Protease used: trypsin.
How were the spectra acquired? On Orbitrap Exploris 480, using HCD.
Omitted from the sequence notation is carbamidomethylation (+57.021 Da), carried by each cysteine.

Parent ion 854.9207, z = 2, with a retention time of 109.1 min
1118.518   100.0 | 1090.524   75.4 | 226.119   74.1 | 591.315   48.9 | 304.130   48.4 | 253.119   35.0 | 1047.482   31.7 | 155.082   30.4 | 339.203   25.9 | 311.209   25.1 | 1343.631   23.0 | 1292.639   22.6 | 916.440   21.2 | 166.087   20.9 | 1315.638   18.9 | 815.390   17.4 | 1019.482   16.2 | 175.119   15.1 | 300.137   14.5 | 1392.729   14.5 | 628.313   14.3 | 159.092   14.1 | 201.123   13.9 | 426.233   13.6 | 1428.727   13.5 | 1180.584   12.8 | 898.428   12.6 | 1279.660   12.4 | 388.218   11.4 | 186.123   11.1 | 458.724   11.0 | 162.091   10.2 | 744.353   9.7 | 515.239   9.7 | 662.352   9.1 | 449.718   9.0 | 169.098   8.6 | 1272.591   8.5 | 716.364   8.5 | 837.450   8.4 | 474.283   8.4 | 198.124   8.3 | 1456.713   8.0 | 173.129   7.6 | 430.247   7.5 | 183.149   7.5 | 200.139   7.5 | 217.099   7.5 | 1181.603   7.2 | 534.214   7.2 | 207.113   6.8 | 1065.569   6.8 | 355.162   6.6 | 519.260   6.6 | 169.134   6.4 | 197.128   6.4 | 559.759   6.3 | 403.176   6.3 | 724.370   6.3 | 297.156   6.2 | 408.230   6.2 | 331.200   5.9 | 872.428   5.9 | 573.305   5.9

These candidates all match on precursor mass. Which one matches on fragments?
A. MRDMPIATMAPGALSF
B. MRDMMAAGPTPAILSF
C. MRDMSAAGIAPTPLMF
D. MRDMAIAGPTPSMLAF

MRDMPIATMAPGALSF, listed as A. Matched b and y ion counts: 16 for A, 6 for B, 3 for C and 3 for D.

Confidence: 90%
Fragment annotation: 166.087 = y1, 226.119 = internal APG, 253.119 = y2, 297.156 = internal APGA, 300.137 = internal MAP, 339.203 = internal PGAL, 403.176 = b3, 426.233 = internal PGALS, 449.718 = b8-H2O^2+, 458.724 = b8^2+, 515.239 = b9-H2O^2+, 534.214 = b4, 559.759 = b10^2+, 573.305 = y6-H2O, 591.315 = y6, 662.352 = y7, 716.364 = a6, 744.353 = b6, 815.390 = b7, 898.428 = b8-H2O, 916.440 = b8, 1019.482 = a9, 1047.482 = b9, 1090.524 = a10, 1118.518 = b10, 1272.591 = b12, 1315.638 = a13, 1343.631 = b13, 1428.727 = a14, 1456.713 = b14